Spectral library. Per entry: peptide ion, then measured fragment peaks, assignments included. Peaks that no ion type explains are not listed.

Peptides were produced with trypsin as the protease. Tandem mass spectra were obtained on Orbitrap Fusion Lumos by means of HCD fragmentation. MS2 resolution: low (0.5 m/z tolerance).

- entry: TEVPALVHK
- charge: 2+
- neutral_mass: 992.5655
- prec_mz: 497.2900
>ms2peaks
764.50 [112] <y7 13C> | 763.49 [242] <y7> | 746.44 [73] <y7-NH3> | 665.44 [350] <y6 13C> | 664.44 [803] <y6> |
646.42 [47] <y6-H2O> | 567.43 [48] <y5> | 479.28 [69] <y4-NH3> | 383.06 [85] <y3> | 382.34 [78] <y7++> |
332.88 [199] <y6++> | 330.21 [144] <b3> | 284.16 [392] <y2> | 267.12 [49] <y2-NH3> | 266.21 [45] <y2-H2O> |
231.14 [999] <b2> | 203.15 [300] <a2> | 147.14 [48] <y1>
$$$$
ID confidence: 0.99